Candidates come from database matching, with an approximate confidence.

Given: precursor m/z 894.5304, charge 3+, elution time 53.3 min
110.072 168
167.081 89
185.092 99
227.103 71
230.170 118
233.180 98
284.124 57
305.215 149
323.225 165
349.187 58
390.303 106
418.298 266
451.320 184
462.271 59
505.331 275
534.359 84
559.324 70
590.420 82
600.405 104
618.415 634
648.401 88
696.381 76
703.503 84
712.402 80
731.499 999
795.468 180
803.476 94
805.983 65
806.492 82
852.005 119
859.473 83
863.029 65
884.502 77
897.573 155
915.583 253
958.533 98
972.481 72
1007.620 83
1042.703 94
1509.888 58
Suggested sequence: (tmtpro)-LSLIPSPPPGPLHLVFNM(ox)K(tmtpro) (prob. 99%)
Mods: a TMTpro tag on the N-terminus, oxidation on M18 and a TMTpro tag on K19 | Formula: C114[13C]14H207N25[15N]4O30S | Theoretical neutral mass: 2680.5635 Da | Precursor error: +2.2 ppm | Cleavages seen: 10 of 18 | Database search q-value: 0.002 | Protein match: DENN domain-containing protein 3 (DENND3, A2RUS2) | Taxon: Homo sapiens | Measured neutral mass: 2680.569 Da
Peak annotations:
- 110.072: imm(H)
- 167.081: internal-PS-H2O
- 185.092: internal-PS
- 305.215: whole tag
- 349.187: internal-PPPG
- 390.303: a1
- 418.298: b1
- 451.320: y1
- 462.271: internal-PPGPL
- 505.331: b2
- 534.359: y2-CH4SO
- 559.324: internal-PPPGPL
- 590.420: a3
- 600.405: b3-H2O
- 618.415: b3
- 648.401: y3-CH4SO
- 703.503: a4
- 712.402: y3
- 731.499: b4
- 795.468: y4-CH4SO
- 805.983: b13 2+
- 806.492: b13 2+ M+1
- 859.473: y4
- 897.573: b6-H2O
- 915.583: b6
- 958.533: y5
- 1007.620: y6-CH4SO

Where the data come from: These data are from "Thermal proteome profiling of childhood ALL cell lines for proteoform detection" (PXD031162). Source species: Homo sapiens. Sample conditions: material: cells; health: childhood B cell precursor acute lymphoblastic leukemia; extract: soluble protein after heat treatment; fraction: 56. Proteolysis: trypsin. Setup: Q Exactive HF, HCD.